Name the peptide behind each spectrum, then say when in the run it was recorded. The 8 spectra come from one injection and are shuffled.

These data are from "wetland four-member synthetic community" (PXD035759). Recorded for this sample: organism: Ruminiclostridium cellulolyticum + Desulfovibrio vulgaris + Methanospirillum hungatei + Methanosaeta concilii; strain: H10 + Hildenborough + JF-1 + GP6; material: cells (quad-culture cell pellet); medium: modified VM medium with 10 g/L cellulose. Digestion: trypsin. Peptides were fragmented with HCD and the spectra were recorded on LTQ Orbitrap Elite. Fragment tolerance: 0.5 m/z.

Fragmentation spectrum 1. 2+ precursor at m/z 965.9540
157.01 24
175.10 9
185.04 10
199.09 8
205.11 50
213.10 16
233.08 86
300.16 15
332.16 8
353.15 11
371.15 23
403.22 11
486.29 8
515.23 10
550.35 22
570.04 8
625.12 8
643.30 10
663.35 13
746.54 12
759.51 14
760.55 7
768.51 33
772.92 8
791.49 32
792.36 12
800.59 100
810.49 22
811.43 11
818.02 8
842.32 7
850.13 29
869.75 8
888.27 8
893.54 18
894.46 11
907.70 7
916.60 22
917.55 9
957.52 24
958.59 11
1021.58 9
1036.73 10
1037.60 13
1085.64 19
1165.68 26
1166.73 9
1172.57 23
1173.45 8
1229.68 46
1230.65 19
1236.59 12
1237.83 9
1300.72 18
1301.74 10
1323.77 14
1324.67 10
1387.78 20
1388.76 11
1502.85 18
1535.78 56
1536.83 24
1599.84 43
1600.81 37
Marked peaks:
175.10	y1 +R
403.22	y3 +VE
550.35	y4 +M(ox)
663.35	y5 +I
810.49	y6 +F
1085.64	y8 +QF
1172.57	y9 +S
1229.68	y10 +G
1300.72	y11 +A
1387.78	y12 +S
1502.85	y13 +D
1599.84	y14 +P
800.59	y14^2+
850.13	y15^2+ +V
233.08	b2 +TM
332.16	b3 +V
759.51	b8
791.49	y14-H2O^2+
205.11	a2
760.55	b8 isotope
811.43	y6 isotope
1173.45	y9 isotope
1230.65	y10 isotope
1301.74	y11 isotope
1388.76	y12 isotope
1600.81	y14 isotope
Possible peptides:
#1 TMVPDSAGSQFFIM(ox)VER (prob. 0.99)
RT: 46.9 min

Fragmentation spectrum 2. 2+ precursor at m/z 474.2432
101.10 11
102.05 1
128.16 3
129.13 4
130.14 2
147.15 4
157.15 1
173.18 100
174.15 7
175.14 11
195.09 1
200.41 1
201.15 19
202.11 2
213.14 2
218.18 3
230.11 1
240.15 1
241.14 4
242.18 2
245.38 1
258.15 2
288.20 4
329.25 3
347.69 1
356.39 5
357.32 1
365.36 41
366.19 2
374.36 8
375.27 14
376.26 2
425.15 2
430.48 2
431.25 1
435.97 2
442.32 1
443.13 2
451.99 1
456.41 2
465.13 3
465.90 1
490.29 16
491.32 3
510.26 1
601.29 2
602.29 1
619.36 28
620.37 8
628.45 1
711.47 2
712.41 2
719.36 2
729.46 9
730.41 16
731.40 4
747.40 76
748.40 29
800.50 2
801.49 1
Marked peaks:
175.14	y1 +R
288.20	y2 +I
375.27	y3 +S
490.29	y4 +D
619.36	y5 +E
747.40	y6 +Q
374.36	y6^2+
201.15	b2 +SI
329.25	b3 +Q
601.29	y5-H2O
729.46	y6-H2O
730.41	y6-NH3
365.36	y6-H2O^2+
173.18	a2
376.26	y3 isotope
491.32	y4 isotope
620.37	y5 isotope
731.40	y6-NH3 isotope
748.40	y6 isotope
Possible peptides:
#1 SIQEDSIR (prob. 0.99)
RT: 13.1 min

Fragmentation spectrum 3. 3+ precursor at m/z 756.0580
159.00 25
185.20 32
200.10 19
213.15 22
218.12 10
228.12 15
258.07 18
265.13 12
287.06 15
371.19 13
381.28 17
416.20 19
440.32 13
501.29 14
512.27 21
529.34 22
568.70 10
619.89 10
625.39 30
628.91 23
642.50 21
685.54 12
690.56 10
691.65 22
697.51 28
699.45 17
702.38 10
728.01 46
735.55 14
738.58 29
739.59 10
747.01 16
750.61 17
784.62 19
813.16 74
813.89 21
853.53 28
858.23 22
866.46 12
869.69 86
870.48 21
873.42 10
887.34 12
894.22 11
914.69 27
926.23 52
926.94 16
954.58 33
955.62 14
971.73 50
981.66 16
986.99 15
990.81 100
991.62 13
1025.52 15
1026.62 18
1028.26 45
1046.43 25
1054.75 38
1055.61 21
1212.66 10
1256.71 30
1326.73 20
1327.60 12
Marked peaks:
218.12	y2 +AK
381.28	y3 +Y
512.27	y4 +M
625.39	y5 +I
738.58	y6 +I
853.53	y7 +D
954.58	y8 +T
1025.52	y9 +A
1326.73	y12 +DGE
728.01	y13^2+ +K
784.62	y14^2+ +L
813.16	y15^2+ +G
869.69	y16^2+ +L
926.23	y17^2+ +L
990.81	y18^2+ +E
1054.75	y19^2+ +Q
159.00	b2 +SA
287.06	b3 +Q
416.20	b4 +E
529.34	b5 +L
642.50	b6 +L
699.45	b7 +G
981.66	y18-H2O^2+
501.29	a5
739.59	y6 isotope
955.62	y8 isotope
1327.60	y12 isotope
Possible peptides:
#1 SAQELLGLKDGEATDIIMYAK (prob. 0.99)
RT: 49.9 min

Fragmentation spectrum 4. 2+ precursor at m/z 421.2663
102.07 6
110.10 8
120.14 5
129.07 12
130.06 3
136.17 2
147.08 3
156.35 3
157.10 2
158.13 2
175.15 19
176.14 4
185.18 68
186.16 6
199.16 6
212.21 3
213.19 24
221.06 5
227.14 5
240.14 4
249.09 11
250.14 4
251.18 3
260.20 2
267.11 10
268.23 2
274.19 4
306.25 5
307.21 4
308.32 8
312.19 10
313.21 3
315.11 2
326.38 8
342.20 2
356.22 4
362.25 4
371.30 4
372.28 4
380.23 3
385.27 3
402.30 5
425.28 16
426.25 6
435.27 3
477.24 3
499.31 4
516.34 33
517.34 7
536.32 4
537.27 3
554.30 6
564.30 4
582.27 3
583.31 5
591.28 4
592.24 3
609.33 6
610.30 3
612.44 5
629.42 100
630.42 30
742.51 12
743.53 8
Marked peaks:
175.15	y1 +R
274.19	y2 +V
402.30	y3 +Q
516.34	y4 +N
629.42	y5 +I
742.51	y6 +I
213.19	b2 +VI
326.38	b3 +I
158.13	y1-NH3
385.27	y3-NH3
499.31	y4-NH3
308.32	b3-H2O
185.18	a2
517.34	y4 isotope
630.42	y5 isotope
Possible peptides:
#1 VIINQVR (prob. 0.99)
RT: 15.4 min

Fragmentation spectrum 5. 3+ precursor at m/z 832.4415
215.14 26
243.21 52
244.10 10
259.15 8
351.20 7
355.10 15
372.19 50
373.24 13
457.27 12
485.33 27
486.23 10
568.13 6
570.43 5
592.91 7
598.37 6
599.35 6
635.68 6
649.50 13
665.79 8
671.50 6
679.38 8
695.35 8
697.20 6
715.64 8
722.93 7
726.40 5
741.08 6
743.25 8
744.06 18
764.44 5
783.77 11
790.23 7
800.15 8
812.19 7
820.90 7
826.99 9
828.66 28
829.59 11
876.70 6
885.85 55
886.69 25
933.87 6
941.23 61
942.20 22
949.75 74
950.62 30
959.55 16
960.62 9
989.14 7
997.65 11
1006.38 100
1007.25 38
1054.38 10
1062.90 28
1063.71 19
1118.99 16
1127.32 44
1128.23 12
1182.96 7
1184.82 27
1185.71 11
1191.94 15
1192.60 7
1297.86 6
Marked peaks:
351.20	y3 +GFK
959.55	y9
1184.82	y11 +PK
592.91	y11^2+
1297.86	y12 +L
649.50	y12^2+
800.15	y15^2+ +GED
828.66	y16^2+ +G
885.85	y17^2+ +N
949.75	y18^2+ +Q
1006.38	y19^2+ +I
1062.90	y20^2+ +I
1127.32	y21^2+ +E
1191.94	y22^2+ +E
243.21	b2 +IE
372.19	b3 +E
485.33	b4 +I
598.37	b5 +I
726.40	b6 +Q
876.70	y17-H2O^2+
215.14	a2
570.43	a5
373.24	b3 isotope
486.23	b4 isotope
960.62	y9 isotope
1185.71	y11 isotope
Possible peptides:
#1 IEEIIQNGGEDLPKPVGQNIGFK (prob. 0.99)
RT: 41.8 min

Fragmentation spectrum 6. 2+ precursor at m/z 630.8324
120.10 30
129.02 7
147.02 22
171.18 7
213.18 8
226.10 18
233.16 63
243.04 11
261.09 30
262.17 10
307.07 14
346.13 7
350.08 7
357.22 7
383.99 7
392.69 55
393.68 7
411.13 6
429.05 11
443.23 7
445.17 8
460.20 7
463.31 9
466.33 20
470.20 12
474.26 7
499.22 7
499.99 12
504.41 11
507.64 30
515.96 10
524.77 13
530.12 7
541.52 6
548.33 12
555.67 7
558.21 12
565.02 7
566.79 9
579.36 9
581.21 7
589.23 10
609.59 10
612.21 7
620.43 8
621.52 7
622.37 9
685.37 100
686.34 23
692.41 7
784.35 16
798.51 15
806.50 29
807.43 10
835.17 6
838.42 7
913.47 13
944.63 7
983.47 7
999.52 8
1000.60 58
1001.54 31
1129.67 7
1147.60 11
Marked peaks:
147.02	y1 +K
346.13	y3 +AQ
460.20	y4 +N
685.37	y6 +PQ
798.51	y7 +L
913.47	y8 +D
1000.60	y9 +S
1147.60	y10 +F
261.09	b2 +LF
463.31	b4 +SD
129.02	y1-H2O
443.23	y4-NH3
983.47	y9-NH3
1129.67	y10-H2O
243.04	b2-H2O
445.17	b4-H2O
558.21	b5-H2O
784.35	b7-NH3
233.16	a2
548.33	a5
120.10	immonium F
686.34	y6 isotope
1001.54	y9 isotope
Possible peptides:
#1 LFSDLPQNAQK (prob. 0.99)
RT: 24.6 min

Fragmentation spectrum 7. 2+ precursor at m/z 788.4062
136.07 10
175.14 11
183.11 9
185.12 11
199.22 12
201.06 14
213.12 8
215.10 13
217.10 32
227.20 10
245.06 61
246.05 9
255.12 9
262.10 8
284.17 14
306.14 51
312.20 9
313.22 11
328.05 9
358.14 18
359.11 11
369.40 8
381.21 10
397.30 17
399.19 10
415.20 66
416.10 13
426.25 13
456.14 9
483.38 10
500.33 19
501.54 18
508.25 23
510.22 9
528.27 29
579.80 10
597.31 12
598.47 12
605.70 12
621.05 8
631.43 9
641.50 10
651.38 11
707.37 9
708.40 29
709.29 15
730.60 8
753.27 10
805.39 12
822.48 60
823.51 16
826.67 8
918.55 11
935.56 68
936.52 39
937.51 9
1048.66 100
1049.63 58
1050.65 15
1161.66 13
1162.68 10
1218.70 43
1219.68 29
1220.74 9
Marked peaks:
175.14	y1 +R
306.14	y2 +M
508.25	y4 +SD
708.40	y6 +SI
822.48	y7 +N
935.56	y8 +I
1048.66	y9 +I
1161.66	y10 +I
1218.70	y11 +G
245.06	b2 +DE
358.14	b3 +I
415.20	b4 +G
528.27	b5 +I
641.50	b6 +I
805.39	y7-NH3
510.22	b5-H2O
217.10	a2
500.33	a5
416.10	b4 isotope
709.29	y6 isotope
823.51	y7 isotope
936.52	y8 isotope
1049.63	y9 isotope
1162.68	y10 isotope
1219.68	y11 isotope
Possible peptides:
#1 DEIGIIINSISDMR (prob. 0.99)
RT: 52.8 min

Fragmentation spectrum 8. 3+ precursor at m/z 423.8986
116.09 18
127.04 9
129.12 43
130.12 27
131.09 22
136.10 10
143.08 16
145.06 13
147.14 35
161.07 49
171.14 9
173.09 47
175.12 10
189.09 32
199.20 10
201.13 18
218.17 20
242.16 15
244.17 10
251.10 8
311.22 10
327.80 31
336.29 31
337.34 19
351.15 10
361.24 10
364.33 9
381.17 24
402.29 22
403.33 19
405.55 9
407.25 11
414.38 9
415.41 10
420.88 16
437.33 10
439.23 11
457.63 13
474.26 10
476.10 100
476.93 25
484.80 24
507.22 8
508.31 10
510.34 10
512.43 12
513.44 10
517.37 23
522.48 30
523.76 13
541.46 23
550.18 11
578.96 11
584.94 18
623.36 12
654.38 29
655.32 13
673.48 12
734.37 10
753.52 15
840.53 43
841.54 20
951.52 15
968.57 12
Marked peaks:
147.14	y1 +K
218.17	y2 +A
402.29	y4 +AL
517.37	y5 +D
654.38	y6 +H
327.80	y6^2+
840.53	y8 +SV
420.88	y8^2+
968.57	y9 +Q
484.80	y9^2+
541.46	y10^2+ +L
584.94	y11^2+ +S
189.09	b2 +TS
129.12	y1-H2O
201.13	y2-NH3
951.52	y9-NH3
171.14	b2-H2O
161.07	a2
753.52	y7 or b7
655.32	y6 isotope
841.54	y8 isotope
Possible peptides:
#1 TSLQSVHDALAK (prob. 0.99)
RT: 22.2 min